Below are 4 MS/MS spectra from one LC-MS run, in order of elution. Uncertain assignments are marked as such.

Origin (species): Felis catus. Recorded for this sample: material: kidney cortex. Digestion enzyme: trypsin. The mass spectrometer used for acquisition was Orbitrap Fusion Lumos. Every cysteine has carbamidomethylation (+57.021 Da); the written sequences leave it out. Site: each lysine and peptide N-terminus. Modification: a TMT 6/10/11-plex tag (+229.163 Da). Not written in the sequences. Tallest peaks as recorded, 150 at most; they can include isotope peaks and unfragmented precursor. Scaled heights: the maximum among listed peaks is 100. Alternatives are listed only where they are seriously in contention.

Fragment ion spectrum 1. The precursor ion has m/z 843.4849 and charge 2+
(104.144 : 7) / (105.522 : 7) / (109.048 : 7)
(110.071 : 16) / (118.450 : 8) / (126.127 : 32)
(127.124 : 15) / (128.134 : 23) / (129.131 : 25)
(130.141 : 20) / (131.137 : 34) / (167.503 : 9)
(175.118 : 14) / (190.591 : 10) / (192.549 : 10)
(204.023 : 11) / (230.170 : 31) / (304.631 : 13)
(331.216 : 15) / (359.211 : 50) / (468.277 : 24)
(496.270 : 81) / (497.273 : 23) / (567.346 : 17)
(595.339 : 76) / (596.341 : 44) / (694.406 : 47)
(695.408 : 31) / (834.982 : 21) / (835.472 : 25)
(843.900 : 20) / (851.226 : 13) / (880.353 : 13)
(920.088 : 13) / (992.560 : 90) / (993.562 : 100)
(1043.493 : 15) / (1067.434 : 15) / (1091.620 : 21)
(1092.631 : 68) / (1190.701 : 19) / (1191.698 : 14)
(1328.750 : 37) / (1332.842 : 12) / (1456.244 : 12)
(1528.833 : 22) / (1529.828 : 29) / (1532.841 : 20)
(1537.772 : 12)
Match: EHVVPIVVSHNAR (confidence 90%)
Ions assigned:
175.118 y1
992.560 y9
1091.620 y10
1190.701 y11
359.211 b1
496.270 b2
595.339 b3
694.406 b4
331.216 a1
468.277 a2
567.346 a3
110.071 immonium H
230.170 tag ion
126.127 tag reporter
127.124 tag reporter
128.134 tag reporter
129.131 tag reporter
130.141 tag reporter
131.137 tag reporter
497.273 b2 iso1
596.341 b3 iso1
695.408 b4 iso1
993.562 y9 iso1
1191.698 y11 iso1

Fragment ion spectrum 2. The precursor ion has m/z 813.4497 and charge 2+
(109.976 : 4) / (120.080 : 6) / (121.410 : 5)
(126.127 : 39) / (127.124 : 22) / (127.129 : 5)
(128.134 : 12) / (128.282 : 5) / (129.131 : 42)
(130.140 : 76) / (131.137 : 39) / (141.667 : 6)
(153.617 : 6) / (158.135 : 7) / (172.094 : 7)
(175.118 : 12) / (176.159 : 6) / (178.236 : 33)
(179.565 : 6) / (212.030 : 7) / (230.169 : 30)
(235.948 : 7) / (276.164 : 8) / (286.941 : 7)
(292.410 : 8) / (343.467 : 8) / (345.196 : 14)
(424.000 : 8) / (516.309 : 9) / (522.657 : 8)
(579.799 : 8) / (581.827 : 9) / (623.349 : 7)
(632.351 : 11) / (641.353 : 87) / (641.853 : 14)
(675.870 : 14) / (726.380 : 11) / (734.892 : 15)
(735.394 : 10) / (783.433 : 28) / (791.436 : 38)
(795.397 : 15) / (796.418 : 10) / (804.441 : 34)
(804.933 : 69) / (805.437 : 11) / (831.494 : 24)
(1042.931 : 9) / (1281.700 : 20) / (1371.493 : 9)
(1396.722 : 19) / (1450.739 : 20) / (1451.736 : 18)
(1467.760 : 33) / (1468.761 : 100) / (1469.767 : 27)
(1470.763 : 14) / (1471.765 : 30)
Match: DKEISMTSTR (confidence 99%)
Ions assigned:
175.118 y1
276.164 y2
795.397 y7
1281.700 y9
641.353 y9^2+
345.196 b1
831.494 b3
516.309 b5^2+
581.827 b6^2+
632.351 b7^2+
675.870 b8^2+
623.349 b7-18^2+
804.441 parent-18^2+
804.933 parent-17^2+
230.169 tag ion
126.127 tag reporter
127.124 tag reporter
127.129 tag reporter
128.134 tag reporter
129.131 tag reporter
130.140 tag reporter
131.137 tag reporter
641.853 y9^2+ iso1
805.437 parent-17^2+ iso1

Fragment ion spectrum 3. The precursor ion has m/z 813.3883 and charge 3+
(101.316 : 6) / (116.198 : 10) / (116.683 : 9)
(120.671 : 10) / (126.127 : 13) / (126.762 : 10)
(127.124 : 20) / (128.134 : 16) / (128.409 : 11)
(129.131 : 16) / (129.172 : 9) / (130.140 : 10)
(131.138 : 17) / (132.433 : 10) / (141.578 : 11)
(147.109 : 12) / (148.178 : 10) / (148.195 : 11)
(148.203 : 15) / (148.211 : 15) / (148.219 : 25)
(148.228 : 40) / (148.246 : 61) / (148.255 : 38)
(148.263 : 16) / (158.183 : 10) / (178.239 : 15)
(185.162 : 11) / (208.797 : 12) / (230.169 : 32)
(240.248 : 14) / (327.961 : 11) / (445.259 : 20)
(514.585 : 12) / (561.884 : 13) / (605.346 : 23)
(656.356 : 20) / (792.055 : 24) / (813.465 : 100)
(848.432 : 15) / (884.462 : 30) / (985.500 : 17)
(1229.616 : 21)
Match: SQPNLDTCPFHDQPHLM[Oxidation]R (confidence 60%); none of these (confidence 40%)
Ions assigned:
445.259 b2
656.356 b4
884.462 b6
985.500 b7
848.432 y7-64
1229.616 y10-64
792.055 parent-64^3+
230.169 tag ion
126.127 tag reporter
127.124 tag reporter
128.134 tag reporter
129.131 tag reporter
130.140 tag reporter
131.138 tag reporter

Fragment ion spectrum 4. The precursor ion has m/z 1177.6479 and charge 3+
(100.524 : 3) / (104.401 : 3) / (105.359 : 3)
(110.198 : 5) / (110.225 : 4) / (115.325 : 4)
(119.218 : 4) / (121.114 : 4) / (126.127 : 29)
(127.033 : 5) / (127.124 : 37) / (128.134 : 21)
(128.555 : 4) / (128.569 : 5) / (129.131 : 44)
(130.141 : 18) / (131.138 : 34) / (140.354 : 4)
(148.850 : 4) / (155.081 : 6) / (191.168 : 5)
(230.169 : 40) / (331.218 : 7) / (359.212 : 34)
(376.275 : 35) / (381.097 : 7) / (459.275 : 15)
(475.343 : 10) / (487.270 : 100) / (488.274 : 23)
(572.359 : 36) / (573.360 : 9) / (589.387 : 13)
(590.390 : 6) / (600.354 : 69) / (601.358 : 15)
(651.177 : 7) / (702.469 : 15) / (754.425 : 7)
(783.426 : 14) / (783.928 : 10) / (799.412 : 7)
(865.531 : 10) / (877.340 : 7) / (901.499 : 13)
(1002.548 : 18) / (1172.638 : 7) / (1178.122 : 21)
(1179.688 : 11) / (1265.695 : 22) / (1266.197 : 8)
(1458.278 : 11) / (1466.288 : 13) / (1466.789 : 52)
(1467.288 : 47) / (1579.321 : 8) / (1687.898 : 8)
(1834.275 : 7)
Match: EQIPGFTPGLAILQVGDRDDSNLYINVK (confidence 90%)
Ions assigned:
376.275 y1
475.343 y2
589.387 y3
702.469 y4
865.531 y5
1179.688 y8
783.426 y11^2+
1466.288 y25^2+
359.212 b1
487.270 b2
600.354 b3
754.425 b5
901.499 b6
1002.548 b7
331.218 a1
459.275 a2
572.359 a3
155.081 int PG
230.169 tag ion
126.127 tag reporter
127.124 tag reporter
128.134 tag reporter
129.131 tag reporter
130.141 tag reporter
131.138 tag reporter
488.274 b2 iso1
573.360 a3 iso1
590.390 y3 iso1
601.358 b3 iso1
783.928 y11^2+ iso1